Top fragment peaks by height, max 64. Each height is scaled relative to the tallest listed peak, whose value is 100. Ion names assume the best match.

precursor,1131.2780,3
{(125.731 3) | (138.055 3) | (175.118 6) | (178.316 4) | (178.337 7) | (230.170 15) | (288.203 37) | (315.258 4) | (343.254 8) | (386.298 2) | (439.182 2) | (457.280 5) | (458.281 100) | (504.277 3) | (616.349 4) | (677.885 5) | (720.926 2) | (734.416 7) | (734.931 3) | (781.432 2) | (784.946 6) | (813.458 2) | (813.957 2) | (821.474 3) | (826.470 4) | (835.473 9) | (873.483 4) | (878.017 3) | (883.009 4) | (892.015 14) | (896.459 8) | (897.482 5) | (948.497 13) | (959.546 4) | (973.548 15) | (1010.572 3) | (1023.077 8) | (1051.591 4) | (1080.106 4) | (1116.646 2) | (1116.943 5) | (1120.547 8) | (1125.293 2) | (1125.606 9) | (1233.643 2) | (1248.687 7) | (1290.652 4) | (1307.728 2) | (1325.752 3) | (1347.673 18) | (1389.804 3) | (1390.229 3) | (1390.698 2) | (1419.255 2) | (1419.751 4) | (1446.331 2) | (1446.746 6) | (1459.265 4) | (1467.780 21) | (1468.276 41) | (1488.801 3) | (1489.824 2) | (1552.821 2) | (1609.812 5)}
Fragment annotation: {"175.118": "y1 +R", "288.203": "y2 +L", "504.277": "y4 +TD", "948.497": "y8", "1120.547": "y10 +GD", "1233.643": "y11 +L", "1290.652": "y12 +G", "1347.673": "y13 +G", "1446.746": "y14 +V", "1609.812": "y15 +Y", "1248.687": "y21^2", "1419.255": "y24^2 +PED", "1467.780": "y25^2 +P", "343.254": "b1 +[+229.1629]-L", "458.281": "b2 +D", "781.432": "b5 +PPE", "896.459": "b6 +D", "677.885": "b8^2 +K[+229.1629]T", "784.946": "b10^2 +IT", "835.473": "b11^2 +T", "892.015": "b12^2 +L", "973.548": "b13^2 +Y", "1023.077": "b14^2 +V", "1051.591": "b15^2 +G", "1080.106": "b16^2 +G", "1552.821": "b25^2", "1459.265": "y25-NH3^2", "826.470": "b11-H2O^2", "883.009": "b12-H2O^2", "315.258": "a1", "1125.606": "prec-NH3^3", "439.182": "int. DPPE", "897.482": "int. PPEDK[+229.1629]T", "230.170": "intact tag", "1419.751": "y24^2+i", "1468.276": "y25^2+i"}
Candidates, best first: {"[+229.1629]-LDPPEDK[+229.1629]TITTLYVGGLGDTITETDLR": 0.99}
Calculated monoisotopic mass: 3390.8176 Da
Precursor error: -1.6 ppm
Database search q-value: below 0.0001
Protein's organism: Homo sapiens

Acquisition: The origin of the sample is Homo sapiens. The sample: material: cultured cells. The sample was digested using trypsin. Fragmentation was carried out by HCD, with Orbitrap Fusion Lumos as the instrument.